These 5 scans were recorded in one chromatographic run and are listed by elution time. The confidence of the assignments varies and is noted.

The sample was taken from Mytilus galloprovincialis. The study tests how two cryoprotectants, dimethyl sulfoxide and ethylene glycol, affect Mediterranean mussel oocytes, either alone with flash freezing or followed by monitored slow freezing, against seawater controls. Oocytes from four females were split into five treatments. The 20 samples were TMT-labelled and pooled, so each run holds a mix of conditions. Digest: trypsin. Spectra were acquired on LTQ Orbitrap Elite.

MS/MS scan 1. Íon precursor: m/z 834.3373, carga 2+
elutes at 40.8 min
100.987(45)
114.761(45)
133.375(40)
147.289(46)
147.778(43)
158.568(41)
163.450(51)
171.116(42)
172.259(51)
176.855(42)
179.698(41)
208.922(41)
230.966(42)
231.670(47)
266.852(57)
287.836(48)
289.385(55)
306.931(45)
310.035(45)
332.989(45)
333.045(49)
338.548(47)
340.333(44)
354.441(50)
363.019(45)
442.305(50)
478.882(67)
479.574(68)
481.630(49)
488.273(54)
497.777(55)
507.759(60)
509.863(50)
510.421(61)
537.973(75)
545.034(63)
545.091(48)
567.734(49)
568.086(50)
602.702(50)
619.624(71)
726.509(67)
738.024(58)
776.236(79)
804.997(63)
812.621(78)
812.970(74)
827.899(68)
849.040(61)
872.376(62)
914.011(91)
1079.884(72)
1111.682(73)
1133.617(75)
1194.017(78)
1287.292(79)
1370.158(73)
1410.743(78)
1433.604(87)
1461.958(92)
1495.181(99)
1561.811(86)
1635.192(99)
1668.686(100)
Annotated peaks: nothing assigned
Sequence: no confident match

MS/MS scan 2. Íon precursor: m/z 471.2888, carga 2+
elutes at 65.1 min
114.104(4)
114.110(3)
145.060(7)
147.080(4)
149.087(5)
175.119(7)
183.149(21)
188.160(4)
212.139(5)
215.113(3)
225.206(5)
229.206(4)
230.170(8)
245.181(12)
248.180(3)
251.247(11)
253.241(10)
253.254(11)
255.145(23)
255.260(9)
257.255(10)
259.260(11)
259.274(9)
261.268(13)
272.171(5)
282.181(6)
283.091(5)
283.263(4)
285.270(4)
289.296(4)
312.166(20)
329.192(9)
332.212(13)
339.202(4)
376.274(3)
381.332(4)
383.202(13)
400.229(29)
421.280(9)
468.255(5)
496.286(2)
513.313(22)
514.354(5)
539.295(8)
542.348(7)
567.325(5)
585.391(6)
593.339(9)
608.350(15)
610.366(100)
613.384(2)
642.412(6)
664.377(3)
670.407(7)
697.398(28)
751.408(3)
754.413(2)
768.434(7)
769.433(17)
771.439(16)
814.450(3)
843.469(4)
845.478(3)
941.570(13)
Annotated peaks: 175.12 -> y1 +R, 272.17 -> y2 +P, 329.19 -> y3 +G, 613.38 -> b4, 670.41 -> b5 +G, 255.15 -> y2-NH3, 312.17 -> y3-NH3, 585.39 -> a4, 642.41 -> a5, 941.57 -> prec, 230.17 -> intact tag
Sequence: (+229.16)-GNVLGPR (35%); none of these (65%)

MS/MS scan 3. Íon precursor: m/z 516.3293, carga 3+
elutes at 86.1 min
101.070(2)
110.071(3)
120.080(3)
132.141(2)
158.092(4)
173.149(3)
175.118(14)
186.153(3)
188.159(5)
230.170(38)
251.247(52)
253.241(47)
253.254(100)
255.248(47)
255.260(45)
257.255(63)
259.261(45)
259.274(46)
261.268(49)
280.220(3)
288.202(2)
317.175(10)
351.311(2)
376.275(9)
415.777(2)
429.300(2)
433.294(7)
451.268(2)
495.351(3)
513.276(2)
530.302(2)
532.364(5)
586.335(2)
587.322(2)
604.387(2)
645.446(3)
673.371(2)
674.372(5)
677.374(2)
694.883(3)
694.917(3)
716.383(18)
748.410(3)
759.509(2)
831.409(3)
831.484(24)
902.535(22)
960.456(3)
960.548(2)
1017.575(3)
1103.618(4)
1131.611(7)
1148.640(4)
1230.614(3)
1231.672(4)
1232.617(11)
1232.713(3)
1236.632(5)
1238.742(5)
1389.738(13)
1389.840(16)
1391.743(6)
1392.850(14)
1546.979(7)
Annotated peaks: 376.28 -> y1 +K(+229.16), 433.29 -> y2 +G, 532.36 -> y3 +V, 645.45 -> y4 +L, 960.55 -> y7 +AED, 902.54 -> b4, 759.51 -> a3, 1546.98 -> prec, 230.17 -> intact tag
Sequence: (+229.16)-K(+229.16)AEDLVGK(+229.16) (85%); none of these (15%)

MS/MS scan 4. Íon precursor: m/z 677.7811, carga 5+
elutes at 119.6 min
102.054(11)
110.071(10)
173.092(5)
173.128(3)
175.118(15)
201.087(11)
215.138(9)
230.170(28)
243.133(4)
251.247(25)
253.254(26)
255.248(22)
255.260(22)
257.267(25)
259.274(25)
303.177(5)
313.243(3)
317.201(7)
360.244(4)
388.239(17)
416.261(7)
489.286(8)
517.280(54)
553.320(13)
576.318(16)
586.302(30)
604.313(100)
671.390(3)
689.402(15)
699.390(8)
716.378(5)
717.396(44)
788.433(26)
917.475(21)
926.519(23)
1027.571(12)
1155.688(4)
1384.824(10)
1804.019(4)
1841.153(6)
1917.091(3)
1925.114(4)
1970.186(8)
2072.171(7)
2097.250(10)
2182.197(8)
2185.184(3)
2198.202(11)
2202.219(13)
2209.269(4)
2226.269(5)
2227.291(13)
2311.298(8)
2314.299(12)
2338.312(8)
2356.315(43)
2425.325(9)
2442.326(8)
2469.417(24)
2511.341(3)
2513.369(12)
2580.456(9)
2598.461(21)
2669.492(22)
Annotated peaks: 175.12 -> y1 +R, 303.18 -> y2 +Q, 416.26 -> y3 +L, 716.38 -> b5, 110.07 -> immonium H, 230.17 -> intact tag
Sequence: (+229.16)-GVTNDIRIVTAASILFHTRNVFLNSLQR (60%); none of these (40%)

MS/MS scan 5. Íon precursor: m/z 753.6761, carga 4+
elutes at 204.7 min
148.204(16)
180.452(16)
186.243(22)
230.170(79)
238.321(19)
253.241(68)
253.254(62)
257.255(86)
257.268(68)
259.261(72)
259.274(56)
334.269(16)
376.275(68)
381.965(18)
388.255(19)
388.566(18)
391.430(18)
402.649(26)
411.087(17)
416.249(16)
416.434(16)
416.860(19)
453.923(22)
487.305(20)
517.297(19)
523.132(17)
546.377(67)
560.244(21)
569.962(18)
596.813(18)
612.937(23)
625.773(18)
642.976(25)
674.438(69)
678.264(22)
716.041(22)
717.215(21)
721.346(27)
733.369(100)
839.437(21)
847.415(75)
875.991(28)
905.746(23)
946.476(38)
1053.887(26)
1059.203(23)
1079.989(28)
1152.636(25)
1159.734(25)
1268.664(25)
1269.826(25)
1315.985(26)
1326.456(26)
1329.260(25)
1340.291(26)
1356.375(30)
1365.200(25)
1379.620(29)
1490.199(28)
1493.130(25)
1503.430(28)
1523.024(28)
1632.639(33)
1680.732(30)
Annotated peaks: nothing assigned
Sequence: no confident match